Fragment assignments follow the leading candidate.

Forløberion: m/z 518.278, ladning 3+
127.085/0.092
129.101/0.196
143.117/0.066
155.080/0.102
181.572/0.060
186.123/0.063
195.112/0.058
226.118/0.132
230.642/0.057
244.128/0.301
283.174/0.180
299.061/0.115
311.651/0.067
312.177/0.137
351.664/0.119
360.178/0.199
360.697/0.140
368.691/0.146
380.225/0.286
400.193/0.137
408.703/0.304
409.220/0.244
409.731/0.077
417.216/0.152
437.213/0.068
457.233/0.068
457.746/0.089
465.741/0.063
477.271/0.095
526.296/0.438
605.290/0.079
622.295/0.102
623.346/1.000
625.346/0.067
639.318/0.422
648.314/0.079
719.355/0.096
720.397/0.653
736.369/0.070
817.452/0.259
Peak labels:
internal-GP-CO	127.085
internal-GP	155.080
internal-GK	186.123
internal-PP	195.112
y_2-H2O	226.118
y_2	244.128
internal-PGK	283.174
b_7-NH3(2+)	311.651
y_6(2+)	312.177
b_8-NH3(2+)	360.178
b_8(2+)	368.691
internal-PPGK	380.225
b_9-NH3(2+)	408.703
b_9(2+)	417.216
b_5-NH3	437.213
b_10(2+)	465.741
y_5	526.296
b_7-NH3	622.295
y_6	623.346
b_7	639.318
y_7	720.397
b_8	736.369
y_8	817.452
Likeliest peptide: GGNKPQGPPPPPGKPQ (prob. 90%)
Molecular formula: C69H109N21O20
Calculated mass: 1551.8158 Da
Explained intensity: 75%
Bond coverage: 6 of 15
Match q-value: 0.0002
Protein match: Basic salivary proline-rich protein 1 (PRB1, P04280)
Protein positions: 43-58

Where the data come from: Source organism: Homo sapiens. Sample conditions: material: tear fluid; extract: endogenous peptides (10 kDa filtrate). Measurement was carried out with no protease digestion. Spectra were acquired by HCD fragmentation; the instrument was Orbitrap Eclipse.